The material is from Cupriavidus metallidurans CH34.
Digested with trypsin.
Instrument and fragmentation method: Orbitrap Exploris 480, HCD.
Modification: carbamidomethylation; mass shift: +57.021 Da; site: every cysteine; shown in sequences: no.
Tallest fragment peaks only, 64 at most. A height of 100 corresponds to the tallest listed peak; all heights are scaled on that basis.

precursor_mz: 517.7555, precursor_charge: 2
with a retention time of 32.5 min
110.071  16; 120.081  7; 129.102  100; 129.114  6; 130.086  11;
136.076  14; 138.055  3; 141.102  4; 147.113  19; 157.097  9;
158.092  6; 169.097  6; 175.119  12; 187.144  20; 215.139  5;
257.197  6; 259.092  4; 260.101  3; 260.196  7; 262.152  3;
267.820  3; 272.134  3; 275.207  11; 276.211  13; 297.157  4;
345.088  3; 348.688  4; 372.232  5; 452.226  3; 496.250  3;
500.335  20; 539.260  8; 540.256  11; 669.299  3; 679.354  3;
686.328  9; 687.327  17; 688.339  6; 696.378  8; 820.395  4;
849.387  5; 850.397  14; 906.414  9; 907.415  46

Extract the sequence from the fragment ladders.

The precursor, m/z 517.7555 with charge state 2+, has neutral mass 1033.496 Da.

y ladder, starting at 19.018 for water plus a proton, read from the C-terminus:
y1 175.119: +156.101 = R
y ion 452.226: +277.107 = a gap consistent with N + Y
y ion 539.260: +87.034 = S
y ion 686.328: +147.068 = F
y ion 849.387: +163.059 = Y
y ion 906.414: +57.027 = G
From the last y ion up to MH+: 128.09 = K

Combined: KGYFS(277.107 Da)R. These steps give only the mass of each gap.

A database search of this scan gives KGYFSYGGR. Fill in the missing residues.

YGG accounts for the 277.107 gap (calc. 277.106).
Its calculated mass is 1033.498 Da, and the precursor gives 1033.496.

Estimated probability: 0.99
Matched peaks:
120.08	imm. F
129.11	imm. R
136.08	imm. Y
158.09	y1-NH3
169.10	b2-NH3
175.12	y1
272.13	y3-NH3
452.23	y4
496.25	b4
539.26	y5
669.30	y6-NH3
686.33	y6
849.39	y7
906.41	y8